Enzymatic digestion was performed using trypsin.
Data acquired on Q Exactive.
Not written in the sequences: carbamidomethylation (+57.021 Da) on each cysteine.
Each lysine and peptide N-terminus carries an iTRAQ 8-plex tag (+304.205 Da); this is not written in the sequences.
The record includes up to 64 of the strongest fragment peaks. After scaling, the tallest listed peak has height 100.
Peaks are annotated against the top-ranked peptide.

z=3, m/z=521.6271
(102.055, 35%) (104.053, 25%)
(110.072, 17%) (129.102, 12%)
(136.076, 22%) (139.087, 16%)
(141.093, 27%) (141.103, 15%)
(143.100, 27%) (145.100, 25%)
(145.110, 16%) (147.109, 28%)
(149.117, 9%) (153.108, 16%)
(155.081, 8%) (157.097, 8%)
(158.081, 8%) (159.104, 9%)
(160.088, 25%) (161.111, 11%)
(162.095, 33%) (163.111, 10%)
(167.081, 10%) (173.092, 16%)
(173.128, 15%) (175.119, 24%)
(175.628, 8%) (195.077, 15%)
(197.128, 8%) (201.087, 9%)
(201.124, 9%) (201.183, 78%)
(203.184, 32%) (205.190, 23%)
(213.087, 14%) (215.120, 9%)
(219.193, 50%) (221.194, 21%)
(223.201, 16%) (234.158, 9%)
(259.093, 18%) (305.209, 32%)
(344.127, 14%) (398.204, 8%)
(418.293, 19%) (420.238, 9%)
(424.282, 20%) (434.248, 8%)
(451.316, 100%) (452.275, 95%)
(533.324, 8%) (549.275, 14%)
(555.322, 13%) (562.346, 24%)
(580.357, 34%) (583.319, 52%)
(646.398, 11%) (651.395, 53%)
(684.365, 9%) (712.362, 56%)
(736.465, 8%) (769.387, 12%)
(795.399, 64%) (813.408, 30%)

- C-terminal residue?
  K = lysine.

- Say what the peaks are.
  y1 = 451.316 | y2 = 580.357 | y3 = 651.395 | b1 = 452.275 | b2 = 583.319 | b3 = 712.362 | b4 = 813.408 | y2-18 = 562.346 | b4-18 = 795.399 | a1 = 424.282 | a2 = 555.322 | a3 = 684.365 | immonium E = 102.055 | immonium M = 104.053 | tag ion = 305.209

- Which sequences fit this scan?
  {"FMETVAEK": "confident"}

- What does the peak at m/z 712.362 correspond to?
  The peak at m/z 712.362 is b3: the first 3 residues (FME), charge 1+.

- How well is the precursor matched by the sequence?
  A theoretical m/z of 521.6285 puts the error at -2.6 ppm.

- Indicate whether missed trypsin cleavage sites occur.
  None were missed.

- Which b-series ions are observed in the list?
  b1, b2, b3 and b4.